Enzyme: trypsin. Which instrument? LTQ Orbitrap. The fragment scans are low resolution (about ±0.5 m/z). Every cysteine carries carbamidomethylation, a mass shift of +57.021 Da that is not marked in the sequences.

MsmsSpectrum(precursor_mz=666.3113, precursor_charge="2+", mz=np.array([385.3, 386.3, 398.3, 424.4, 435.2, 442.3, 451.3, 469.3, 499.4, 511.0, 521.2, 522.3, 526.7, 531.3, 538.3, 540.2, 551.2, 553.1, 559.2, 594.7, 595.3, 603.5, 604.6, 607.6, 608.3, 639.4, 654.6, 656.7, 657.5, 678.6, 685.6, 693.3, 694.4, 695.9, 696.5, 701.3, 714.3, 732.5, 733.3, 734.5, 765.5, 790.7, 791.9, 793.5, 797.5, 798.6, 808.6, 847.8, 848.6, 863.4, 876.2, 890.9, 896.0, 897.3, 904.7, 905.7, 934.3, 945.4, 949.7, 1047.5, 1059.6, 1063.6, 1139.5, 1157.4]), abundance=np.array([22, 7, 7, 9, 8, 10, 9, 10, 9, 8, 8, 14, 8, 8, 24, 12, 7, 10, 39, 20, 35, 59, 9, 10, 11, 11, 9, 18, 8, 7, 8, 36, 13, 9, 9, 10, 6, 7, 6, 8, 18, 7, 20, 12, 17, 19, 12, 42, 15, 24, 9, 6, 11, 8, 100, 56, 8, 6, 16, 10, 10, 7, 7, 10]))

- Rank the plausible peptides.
  GAGVLAAVGS(+79.97)M(+15.99)FR, 99%

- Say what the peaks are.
  y5 693.3
y8 934.3
y9 1047.5
b5 398.3
b7 540.2
b8 639.4
b9 696.5
b12 1157.4
y4-H3PO4 538.3
y5-H3PO4 595.3
y9-H3PO4 949.7
b7-H2O 522.3
b9-H2O 678.6
b12-H3PO4 1059.6
b12-H2O 1139.5
b6-H2O or y3-H2O 451.3
y3 or b6 469.3
b10-H3PO4 or y7-H3PO4 765.5
y7 or b10 863.4

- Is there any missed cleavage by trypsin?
  No.

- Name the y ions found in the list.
  y5, y8 and y9.

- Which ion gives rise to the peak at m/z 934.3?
  The peak at m/z 934.3 is assigned to y8, which represents the last 8 residues (AAVGSMFR), charge 1+.